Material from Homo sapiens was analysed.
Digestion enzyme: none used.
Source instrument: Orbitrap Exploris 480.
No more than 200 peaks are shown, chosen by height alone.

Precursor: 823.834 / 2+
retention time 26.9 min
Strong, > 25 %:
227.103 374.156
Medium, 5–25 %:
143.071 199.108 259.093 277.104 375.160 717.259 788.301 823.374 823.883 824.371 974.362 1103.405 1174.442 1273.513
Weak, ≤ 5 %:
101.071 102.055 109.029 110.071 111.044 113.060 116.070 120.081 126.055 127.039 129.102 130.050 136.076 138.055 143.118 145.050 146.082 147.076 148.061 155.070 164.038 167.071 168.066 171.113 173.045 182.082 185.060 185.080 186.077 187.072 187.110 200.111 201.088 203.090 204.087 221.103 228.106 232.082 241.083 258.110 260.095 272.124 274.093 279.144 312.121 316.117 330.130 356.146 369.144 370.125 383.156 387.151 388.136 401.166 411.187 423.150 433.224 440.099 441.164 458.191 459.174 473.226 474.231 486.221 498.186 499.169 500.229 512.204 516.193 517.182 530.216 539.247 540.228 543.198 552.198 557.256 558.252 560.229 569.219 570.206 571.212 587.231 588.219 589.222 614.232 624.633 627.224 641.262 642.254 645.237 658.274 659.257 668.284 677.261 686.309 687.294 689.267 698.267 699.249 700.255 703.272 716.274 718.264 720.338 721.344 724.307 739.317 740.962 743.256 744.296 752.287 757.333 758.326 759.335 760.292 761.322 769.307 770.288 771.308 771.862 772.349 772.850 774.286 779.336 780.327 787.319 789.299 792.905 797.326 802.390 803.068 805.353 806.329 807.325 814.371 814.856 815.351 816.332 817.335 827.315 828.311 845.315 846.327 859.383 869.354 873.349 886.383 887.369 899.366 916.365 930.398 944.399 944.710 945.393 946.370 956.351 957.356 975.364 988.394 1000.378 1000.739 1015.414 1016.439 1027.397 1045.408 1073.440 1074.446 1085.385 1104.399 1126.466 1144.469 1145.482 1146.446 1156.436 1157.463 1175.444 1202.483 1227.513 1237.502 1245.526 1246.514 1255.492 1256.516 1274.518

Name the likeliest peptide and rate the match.
1) EEEEAEAGEEAVPEE [99%]

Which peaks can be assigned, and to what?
[(148.061, "y1"), (277.104, "y2"), (374.156, "y3"), (473.226, "y4"), (259.093, "b2"), (388.136, "b3"), (517.182, "b4"), (588.219, "b5"), (717.259, "b6"), (788.301, "b7"), (845.315, "b8"), (974.362, "b9"), (1103.405, "b10"), (1174.442, "b11"), (1273.513, "b12"), (130.050, "y1-H2O"), (356.146, "y3-H2O"), (241.083, "b2-H2O"), (370.125, "b3-H2O"), (499.169, "b4-H2O"), (570.206, "b5-H2O"), (699.249, "b6-H2O"), (770.288, "b7-H2O"), (827.315, "b8-H2O"), (956.351, "b9-H2O"), (1085.385, "b10-H2O"), (1156.436, "b11-H2O"), (1255.492, "b12-H2O"), (102.055, "a1"), (689.267, "a6"), (946.370, "a9"), (1146.446, "a11"), (143.118, "internal AV-CO"), (171.113, "internal AV"), (187.072, "internal GE"), (199.108, "internal PE-CO"), (201.088, "internal EA"), (227.103, "internal PE"), (258.110, "internal EAG"), (272.124, "internal AEA"), (312.121, "internal EEA-H2O"), (316.117, "internal GEE"), (330.130, "internal EEA"), (387.151, "internal EAGE"), (401.166, "internal EAEA"), (459.174, "internal EEEA"), (200.111, "internal PE-CO iso1"), (228.106, "internal PE iso1"), (260.095, "b2 iso1"), (375.160, "y3 iso1"), (474.231, "y4 iso1"), (571.212, "b5-H2O iso1"), (589.222, "b5 iso1"), (700.255, "b6-H2O iso1"), (718.264, "b6 iso1"), (789.299, "b7 iso1"), (828.311, "b8-H2O iso1"), (957.356, "b9-H2O iso1"), (975.364, "b9 iso1"), (1104.399, "b10 iso1"), (1175.444, "b11 iso1"), (1274.518, "b12 iso1")]

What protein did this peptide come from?
Chromogranin-A (CHGA, P10645), residues 233 to 247.